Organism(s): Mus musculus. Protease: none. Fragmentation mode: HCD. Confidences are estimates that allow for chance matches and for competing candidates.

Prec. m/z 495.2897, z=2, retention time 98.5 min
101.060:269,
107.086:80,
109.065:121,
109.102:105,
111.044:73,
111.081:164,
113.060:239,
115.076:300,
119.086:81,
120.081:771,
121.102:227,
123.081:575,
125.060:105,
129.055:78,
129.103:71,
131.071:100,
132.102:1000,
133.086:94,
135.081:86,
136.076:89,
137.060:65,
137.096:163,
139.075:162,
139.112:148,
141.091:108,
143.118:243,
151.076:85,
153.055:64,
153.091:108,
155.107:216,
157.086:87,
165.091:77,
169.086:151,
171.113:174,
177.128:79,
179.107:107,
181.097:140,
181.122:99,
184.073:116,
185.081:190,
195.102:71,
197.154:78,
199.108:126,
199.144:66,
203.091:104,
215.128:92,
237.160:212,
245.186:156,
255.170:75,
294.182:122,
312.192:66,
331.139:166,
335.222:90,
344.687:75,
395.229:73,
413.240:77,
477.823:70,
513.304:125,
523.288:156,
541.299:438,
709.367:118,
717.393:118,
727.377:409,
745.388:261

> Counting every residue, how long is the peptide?
A total of 10 residues.

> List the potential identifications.
PTLTGAFGIL
How sure: very high, 99%
Close rivals: none in contention

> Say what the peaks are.
y1 132.102; y2 245.186; b2 199.108; b3 312.192; b4 413.240; b6 541.299; b8 745.388; b2-H2O 181.097; b3-H2O 294.182; b4-H2O 395.229; b6-H2O 523.288; b8-H2O 727.377; a2 171.113; a6 513.304; a8 717.393; imm F 120.081

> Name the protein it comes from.
ATP synthase F(1) complex subunit delta, mitochondrial (Atp5f1d, Q9D3D9), residues 61 to 70.